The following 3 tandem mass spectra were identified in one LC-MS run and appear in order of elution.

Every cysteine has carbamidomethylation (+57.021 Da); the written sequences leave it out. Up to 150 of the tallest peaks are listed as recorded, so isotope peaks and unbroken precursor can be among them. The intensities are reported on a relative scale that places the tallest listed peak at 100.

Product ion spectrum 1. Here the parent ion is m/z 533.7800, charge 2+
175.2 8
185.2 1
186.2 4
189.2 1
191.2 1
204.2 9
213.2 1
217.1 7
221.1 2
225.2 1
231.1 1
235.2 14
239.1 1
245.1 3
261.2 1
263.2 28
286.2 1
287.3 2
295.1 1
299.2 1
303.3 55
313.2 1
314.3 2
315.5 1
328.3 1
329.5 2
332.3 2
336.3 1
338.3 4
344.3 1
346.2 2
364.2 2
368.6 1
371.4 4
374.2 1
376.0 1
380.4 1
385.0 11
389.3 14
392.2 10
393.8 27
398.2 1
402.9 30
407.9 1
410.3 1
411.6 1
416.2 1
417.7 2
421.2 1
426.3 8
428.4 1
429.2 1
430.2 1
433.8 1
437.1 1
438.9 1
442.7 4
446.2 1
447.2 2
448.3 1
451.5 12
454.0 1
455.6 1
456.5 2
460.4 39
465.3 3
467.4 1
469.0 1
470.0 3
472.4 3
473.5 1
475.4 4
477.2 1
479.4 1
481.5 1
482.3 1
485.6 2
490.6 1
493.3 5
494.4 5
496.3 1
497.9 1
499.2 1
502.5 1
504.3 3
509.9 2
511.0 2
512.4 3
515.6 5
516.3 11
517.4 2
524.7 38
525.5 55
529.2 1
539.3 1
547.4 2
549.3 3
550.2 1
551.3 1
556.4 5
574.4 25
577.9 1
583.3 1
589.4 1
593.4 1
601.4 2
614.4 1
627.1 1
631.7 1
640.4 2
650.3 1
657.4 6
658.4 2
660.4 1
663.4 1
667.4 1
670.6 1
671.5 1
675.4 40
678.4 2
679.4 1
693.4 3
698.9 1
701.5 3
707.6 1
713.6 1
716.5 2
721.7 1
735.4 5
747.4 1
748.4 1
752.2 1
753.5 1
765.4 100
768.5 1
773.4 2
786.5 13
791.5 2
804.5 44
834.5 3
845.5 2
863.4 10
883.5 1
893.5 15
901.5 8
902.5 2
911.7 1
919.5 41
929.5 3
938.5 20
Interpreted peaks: y2 at 204.2; y3 at 332.3; y4 at 389.3; y6 at 574.4; y7 at 675.4; y7²⁺ at 338.3; y8 at 804.5; y8²⁺ at 402.9; y9 at 919.5; y9²⁺ at 460.4; b2 at 263.2; b3 at 392.2; b4 at 493.3; b6 at 678.4; b7 at 735.4; b8 at 863.4; y2-H2O at 186.2; y4-H2O at 371.4; y6-H2O at 556.4; y7-H2O at 657.4; y8-H2O at 786.5; y8-H2O²⁺ at 393.8; y9-H2O at 901.5; y9-H2O²⁺ at 451.5; b2-H2O at 245.1; a2 at 235.2; a4 at 465.3; p-H2O²⁺ at 524.7; b6 iso1 at 679.4
Call: FDETGKGKGK
Reliability: high
Could also be: none
Residues whose order the peaks leave open: G5-K6, G9-K10

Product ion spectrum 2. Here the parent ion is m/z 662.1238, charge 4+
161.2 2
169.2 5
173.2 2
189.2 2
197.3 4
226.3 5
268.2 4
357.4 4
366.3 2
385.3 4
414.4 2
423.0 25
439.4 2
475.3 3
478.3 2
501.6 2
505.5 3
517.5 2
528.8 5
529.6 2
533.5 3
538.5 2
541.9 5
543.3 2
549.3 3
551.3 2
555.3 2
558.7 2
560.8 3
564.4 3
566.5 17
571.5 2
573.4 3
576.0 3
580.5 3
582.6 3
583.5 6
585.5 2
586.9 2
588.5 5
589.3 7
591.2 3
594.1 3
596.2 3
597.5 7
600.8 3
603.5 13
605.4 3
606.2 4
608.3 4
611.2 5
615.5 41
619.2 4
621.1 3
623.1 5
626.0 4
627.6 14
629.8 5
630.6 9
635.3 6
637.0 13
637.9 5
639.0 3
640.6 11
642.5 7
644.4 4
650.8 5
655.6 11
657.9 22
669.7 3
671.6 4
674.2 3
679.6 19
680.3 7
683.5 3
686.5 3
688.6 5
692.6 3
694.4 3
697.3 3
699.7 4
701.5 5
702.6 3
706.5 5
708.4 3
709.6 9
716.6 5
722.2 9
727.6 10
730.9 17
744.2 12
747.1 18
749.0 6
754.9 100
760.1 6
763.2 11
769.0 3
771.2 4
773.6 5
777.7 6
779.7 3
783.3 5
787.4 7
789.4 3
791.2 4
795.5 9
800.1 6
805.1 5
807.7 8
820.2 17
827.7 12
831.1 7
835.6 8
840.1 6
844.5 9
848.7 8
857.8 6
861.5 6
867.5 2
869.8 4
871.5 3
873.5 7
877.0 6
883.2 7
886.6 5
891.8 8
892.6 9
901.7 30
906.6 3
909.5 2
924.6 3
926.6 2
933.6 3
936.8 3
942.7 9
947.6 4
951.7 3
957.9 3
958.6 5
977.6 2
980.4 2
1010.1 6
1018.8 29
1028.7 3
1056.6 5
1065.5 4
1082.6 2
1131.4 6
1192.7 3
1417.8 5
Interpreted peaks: y5 at 603.5; y7 at 844.5; y7²⁺ at 423.0; y9 at 1056.6; y19²⁺ at 1018.8; y19³⁺ at 679.6; y20³⁺ at 722.2; y21³⁺ at 754.9; y23³⁺ at 820.2; b2 at 189.2; b4 at 385.3; b16²⁺ at 795.5; b18²⁺ at 901.7; y8-NH3 at 942.7; b18-H2O²⁺ at 892.6
Call: TSPVPKPSRPPTSVSAPDLKNVRSK
Reliability: high
Could also be: none
Residues whose order the peaks leave open: T1-S2, P3-V4, P7-A16, P17-D18, L19-K20, N21-K25

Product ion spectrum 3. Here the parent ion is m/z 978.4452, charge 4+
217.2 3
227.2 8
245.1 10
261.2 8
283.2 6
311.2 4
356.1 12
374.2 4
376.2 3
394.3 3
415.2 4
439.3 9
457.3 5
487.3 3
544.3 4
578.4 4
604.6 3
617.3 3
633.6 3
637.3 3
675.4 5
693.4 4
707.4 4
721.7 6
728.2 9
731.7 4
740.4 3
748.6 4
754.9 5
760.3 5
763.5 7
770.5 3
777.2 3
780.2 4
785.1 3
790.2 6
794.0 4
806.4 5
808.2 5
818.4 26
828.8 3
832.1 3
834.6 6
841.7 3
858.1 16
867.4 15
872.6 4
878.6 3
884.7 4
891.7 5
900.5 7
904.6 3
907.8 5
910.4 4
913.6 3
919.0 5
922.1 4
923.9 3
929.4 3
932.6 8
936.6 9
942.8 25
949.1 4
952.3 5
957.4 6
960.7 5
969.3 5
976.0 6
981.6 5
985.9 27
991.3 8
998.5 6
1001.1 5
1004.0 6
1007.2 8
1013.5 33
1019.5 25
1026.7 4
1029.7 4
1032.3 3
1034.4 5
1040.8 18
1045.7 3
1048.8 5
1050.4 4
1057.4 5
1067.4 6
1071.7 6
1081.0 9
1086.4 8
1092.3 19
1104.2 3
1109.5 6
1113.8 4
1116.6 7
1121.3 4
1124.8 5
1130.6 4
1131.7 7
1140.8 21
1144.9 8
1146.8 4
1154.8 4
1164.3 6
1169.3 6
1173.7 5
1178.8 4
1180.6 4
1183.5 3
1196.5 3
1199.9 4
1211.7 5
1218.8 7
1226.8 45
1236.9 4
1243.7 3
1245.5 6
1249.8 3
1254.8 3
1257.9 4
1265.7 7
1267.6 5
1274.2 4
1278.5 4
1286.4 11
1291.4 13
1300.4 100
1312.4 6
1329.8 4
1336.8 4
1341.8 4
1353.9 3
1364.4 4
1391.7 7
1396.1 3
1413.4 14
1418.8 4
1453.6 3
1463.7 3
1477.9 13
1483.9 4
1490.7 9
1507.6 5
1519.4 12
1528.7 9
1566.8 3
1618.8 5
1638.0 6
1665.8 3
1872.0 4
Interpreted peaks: y3 at 394.3; y6 at 693.4; y8 at 957.4; y9 at 1086.4; y11 at 1312.4; b2 at 311.2; b5 at 728.2; b8 at 1116.6; b11 at 1391.7; b12 at 1490.7; b13 at 1618.8; b17²⁺ at 1040.8; b19²⁺ at 1140.8; b21²⁺ at 1226.8; b21³⁺ at 818.4; b22²⁺ at 1300.4; b22³⁺ at 867.4; b24²⁺ at 1413.4; b24³⁺ at 942.8; b25²⁺ at 1477.9; b25³⁺ at 985.9; b26²⁺ at 1528.7; b26³⁺ at 1019.5; b22-H2O²⁺ at 1291.4; b26-H2O²⁺ at 1519.4; b26-H2O³⁺ or b26-NH3³⁺ at 1013.5
Call: YFECQPKYGAFVKPQHVTVGDFPEETYGLEDEM
Reliability: high
Could also be: none
Residues whose order the peaks leave open: Y1-F2, E3-Q5, P6-Y8, G9-F11, P14-V17, T18-V19, G20-D21, P23-E24, G28-E30, D31-M33

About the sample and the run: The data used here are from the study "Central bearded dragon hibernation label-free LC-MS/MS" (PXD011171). organism=Pogona vitticeps. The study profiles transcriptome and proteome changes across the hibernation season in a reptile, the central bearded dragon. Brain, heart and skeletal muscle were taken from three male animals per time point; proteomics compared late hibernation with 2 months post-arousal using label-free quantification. For digestion, trypsin was used. Note that the instrument was Orbitrap Fusion Lumos. MS2 resolution: low (0.5 m/z tolerance).